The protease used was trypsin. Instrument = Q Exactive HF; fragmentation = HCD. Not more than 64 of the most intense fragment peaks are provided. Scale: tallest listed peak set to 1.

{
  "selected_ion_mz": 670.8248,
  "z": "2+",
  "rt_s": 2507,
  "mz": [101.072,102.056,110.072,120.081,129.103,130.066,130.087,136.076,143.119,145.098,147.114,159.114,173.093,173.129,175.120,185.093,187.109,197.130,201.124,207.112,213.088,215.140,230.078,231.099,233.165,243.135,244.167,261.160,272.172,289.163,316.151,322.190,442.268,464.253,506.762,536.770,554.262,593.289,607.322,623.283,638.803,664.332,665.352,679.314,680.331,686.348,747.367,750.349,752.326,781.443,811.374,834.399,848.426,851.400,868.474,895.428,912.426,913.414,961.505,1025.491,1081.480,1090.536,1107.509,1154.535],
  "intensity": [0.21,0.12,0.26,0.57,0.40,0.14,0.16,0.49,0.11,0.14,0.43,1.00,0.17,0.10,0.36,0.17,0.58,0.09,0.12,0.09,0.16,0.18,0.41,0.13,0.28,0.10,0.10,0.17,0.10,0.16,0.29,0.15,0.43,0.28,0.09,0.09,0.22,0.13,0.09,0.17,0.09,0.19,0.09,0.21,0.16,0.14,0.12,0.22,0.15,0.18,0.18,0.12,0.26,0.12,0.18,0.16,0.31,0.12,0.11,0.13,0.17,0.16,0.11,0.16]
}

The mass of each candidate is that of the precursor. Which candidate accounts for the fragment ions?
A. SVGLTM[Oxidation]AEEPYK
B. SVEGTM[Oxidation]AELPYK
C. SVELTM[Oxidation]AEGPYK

Option C: SVELTM[Oxidation]AEGPYK. b and y ions matched: 3 for A, 5 for B and 10 for C.

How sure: 99%
Peak annotations: imm. E (102.056); y1-H2O (129.103); y1-NH3 (130.087); imm. Y (136.076); y1 (147.114); a2 (159.114); b2 (187.109); b3 (316.151); y4 (464.253); y5 (593.289); y6 (664.332); y7-CH4SO (747.367); y7 (811.374); y8 (912.426); y9-CH4SO (961.505); y9 (1025.491); y10 (1154.535)